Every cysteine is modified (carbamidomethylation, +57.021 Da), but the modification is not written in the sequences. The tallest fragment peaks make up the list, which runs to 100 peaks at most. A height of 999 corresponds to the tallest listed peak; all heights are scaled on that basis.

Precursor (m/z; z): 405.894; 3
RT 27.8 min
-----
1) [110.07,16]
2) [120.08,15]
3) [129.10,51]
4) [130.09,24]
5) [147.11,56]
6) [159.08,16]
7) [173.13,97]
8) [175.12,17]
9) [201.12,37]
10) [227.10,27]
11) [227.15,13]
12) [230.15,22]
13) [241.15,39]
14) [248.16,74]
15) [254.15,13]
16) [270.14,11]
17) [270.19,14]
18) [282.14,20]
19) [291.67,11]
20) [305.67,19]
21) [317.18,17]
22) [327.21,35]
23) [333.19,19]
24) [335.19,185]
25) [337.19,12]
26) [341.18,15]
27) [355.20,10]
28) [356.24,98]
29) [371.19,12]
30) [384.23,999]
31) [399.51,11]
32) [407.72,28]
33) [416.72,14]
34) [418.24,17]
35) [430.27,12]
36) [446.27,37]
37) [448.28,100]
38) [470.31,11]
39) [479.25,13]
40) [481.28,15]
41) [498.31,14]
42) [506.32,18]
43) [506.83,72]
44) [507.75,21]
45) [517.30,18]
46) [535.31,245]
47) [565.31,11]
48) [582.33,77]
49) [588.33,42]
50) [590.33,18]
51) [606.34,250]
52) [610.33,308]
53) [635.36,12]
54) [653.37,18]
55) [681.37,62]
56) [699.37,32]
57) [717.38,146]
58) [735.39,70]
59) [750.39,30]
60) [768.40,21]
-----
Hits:
1. RLGGPQ(deam)ASLSTK, 99%
Modifications: deamidation on Q6 | Molecular formula: C51H90N16O18 | Theoretical neutral mass: 1214.6619 Da | Intensity explained: 88% | Protein's organism: Homo sapiens | Residues whose order the peaks leave open: R1-L2
Peak assignments:
b4: 384.23
b6: 610.33
y6: 606.34
y5: 535.31
y3: 335.19
y7-H2O: 717.38
y4: 448.28
a4: 356.24
int. SL-CO: 173.13
a6: 582.33
y2: 248.16
y7: 735.39
b7: 681.37
y1: 147.11
y1-H2O: 129.10
y6-H2O: 588.33
b5 2+: 241.15
int. SL: 201.12
b3: 327.21
b8-H2O: 750.39
y8-H2O 2+: 407.72
int. PQ(deam): 227.10
y1-NH3: 130.09
y2-H2O: 230.15
b8: 768.40
b6 2+: 305.67
y5-H2O: 517.30
a7: 653.37
y3-H2O: 317.18
int. AS: 159.08
b7 2+: 341.18
b5: 481.28
y8 2+: 416.72
b2: 270.19
y4-H2O: 430.27

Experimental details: Sample origin: Homo sapiens. Enzymatic digestion was performed using trypsin. For these spectra the fragmentation method was HCD.